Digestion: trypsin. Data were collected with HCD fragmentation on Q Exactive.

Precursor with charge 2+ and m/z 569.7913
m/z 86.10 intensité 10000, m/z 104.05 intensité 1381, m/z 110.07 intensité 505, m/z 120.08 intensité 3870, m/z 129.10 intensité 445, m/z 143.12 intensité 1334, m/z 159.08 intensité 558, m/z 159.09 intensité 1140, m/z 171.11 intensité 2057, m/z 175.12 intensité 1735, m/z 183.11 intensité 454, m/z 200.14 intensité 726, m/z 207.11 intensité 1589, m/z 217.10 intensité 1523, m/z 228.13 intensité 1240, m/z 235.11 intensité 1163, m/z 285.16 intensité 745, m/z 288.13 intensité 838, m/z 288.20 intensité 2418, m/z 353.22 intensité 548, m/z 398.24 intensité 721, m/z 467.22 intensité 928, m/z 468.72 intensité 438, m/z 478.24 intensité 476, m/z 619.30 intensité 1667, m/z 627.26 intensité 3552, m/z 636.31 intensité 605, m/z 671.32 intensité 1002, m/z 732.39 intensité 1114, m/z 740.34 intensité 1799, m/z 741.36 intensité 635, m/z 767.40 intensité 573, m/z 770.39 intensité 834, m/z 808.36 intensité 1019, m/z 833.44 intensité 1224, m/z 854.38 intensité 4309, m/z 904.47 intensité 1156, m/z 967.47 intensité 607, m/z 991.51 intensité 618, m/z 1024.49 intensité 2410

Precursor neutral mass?
1137.568 Da, obtained as 2 × (m/z − 1.00728).

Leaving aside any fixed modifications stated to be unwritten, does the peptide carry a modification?
No, none to report.

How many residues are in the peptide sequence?
Residues: 10.

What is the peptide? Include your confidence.
FSATLTDDIR
Conf.: 99%

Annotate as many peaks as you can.
immonium L/I	86.10
immonium F	120.08
y2	288.20
y1	175.12
y5	619.30
a2	207.11
b2-H2O	217.10
y7	833.44
b2	235.11
y8	904.47
y6	732.39
b3-H2O	288.13
y9	991.51
internal SA	159.08
Probably co-isolated: HLESFGVMGDSATAMR, charge 3, m/z 570.27; its peaks: b4 467.22, y4 478.24, y6 636.31, b6 671.32, y8 808.36